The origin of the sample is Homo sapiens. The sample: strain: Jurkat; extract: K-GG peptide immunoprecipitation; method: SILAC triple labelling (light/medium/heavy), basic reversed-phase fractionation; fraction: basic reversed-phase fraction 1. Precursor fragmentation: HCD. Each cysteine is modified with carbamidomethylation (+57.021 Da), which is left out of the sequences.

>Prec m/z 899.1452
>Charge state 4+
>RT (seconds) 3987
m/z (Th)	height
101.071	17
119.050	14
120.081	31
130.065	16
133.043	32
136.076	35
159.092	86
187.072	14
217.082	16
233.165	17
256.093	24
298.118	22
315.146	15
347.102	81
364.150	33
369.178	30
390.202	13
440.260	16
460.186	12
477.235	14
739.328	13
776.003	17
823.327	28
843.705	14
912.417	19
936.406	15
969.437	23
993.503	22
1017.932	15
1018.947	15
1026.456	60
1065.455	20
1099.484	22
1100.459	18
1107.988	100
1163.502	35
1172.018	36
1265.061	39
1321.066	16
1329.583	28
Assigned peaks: immonium Q (101.071), immonium F (120.081), immonium C(cam) (133.043), immonium Y (136.076), immonium W (159.092), b2 (187.072), internal-SE (217.082), internal-WQ (315.146), b3 (347.102), internal-SEF (364.150), internal-EFI (390.202), b4 (460.186), internal-ISEF (477.235), b7 (823.327), y20+++ (843.705), b8 (936.406), y16++ (969.437), y17-NH3++ (1017.932), y17++ (1026.456), b9 (1065.455), y18-NH3++ (1099.484), y18++ (1107.988), y19-NH3++ (1163.502), y19++ (1172.018), y20++ (1265.061), y21-NH3++ (1321.066), y21++ (1329.583)
Peptide matches:
#1 ADCISEFIEWQYNDN[Deamidated]NTSHCFNKMTNLKL (less likely)
#2 ADCISEFIEWQYNDNN[Deamidated]TSHCFNKMTNLKL (less likely)
#3 ADCISEFIEWQYNDNNTSHCFN[Deamidated]KMTNLKL (less likely)
#4 ADCISEFIEWQYNDNNTSHCFNKMTN[Deamidated]LKL (less likely)
Taxon: Homo sapiens | Observed mass: 3592.552 Da